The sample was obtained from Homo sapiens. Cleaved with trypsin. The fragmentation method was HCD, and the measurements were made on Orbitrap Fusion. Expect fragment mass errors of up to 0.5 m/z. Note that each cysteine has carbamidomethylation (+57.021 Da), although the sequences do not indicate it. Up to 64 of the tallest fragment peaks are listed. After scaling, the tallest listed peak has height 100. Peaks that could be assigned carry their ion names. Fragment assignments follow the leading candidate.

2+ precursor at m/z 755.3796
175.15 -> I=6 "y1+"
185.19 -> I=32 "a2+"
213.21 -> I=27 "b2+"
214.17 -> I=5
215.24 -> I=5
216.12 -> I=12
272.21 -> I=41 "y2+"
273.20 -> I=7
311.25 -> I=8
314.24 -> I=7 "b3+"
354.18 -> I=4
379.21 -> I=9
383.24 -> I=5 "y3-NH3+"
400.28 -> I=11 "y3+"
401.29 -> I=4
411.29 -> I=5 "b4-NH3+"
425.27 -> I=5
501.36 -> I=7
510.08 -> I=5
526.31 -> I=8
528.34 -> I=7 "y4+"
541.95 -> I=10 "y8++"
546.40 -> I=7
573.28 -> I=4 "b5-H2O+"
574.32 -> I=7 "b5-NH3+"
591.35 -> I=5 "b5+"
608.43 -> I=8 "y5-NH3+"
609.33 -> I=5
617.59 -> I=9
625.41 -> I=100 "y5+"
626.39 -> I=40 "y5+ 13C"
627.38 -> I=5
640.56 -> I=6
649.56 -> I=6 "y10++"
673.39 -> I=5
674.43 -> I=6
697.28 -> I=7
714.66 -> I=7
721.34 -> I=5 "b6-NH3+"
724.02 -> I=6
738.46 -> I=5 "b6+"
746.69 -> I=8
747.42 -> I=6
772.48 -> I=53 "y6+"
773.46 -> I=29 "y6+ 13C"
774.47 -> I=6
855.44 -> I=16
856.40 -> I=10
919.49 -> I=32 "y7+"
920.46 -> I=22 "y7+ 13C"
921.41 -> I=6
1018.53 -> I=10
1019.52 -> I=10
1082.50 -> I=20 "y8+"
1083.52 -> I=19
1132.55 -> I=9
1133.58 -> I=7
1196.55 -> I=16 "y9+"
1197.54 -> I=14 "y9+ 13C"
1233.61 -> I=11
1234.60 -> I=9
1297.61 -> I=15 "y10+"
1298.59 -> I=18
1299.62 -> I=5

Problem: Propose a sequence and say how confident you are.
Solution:
* VLTNYM[+15.9949]FPQQPR (0.99)

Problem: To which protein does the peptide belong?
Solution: Erbin (ERBIN, Q96RT1), residues 421 to 432; the same sequence is also encoded elsewhere (other genes: 1).

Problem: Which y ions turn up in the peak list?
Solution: y1, y2, y3, y4, y5, y6, y7, y8, y9 and y10.

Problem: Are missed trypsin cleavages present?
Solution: No missed sites.

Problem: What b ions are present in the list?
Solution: b2, b3, b5 and b6.